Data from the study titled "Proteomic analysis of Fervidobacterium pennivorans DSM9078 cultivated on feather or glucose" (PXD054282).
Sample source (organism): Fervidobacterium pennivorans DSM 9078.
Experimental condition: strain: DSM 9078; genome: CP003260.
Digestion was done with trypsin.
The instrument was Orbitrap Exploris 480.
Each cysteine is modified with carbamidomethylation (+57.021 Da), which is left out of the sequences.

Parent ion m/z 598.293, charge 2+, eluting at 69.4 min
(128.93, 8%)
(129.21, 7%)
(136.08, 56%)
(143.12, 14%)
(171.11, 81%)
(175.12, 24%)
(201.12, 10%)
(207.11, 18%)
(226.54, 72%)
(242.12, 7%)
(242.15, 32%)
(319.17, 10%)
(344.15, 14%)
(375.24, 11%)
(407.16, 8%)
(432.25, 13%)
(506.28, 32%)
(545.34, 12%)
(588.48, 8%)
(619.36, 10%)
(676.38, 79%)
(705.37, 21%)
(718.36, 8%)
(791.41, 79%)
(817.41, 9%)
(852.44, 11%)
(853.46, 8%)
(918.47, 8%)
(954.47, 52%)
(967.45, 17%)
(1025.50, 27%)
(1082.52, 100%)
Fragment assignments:
y1 +R	175.12
y3 +SG	319.17
y4 +L	432.25
y5 +I	545.34
y6 +C	705.37
y7 +F	852.44
b3 +IDD	344.15
a2	201.12
Best match: IDDFCILSGR
Match confidence: very strong
PTMs: only the fixed ones | Calculated mass: 1194.5703 Da | Share of listed intensity explained: 13% | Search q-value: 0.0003 | Observed mass: 1194.571 Da | Residues whose order the peaks leave open: I1-D3, S8-G9
Another precursor seems to contribute: IGAYDGIMSLR/2 at m/z 598.31, with b2 171.11, b3 242.15, y3 375.24, y4 506.28, y5 619.36, y6 676.38, y7 791.41, y8 954.47, y9 1025.50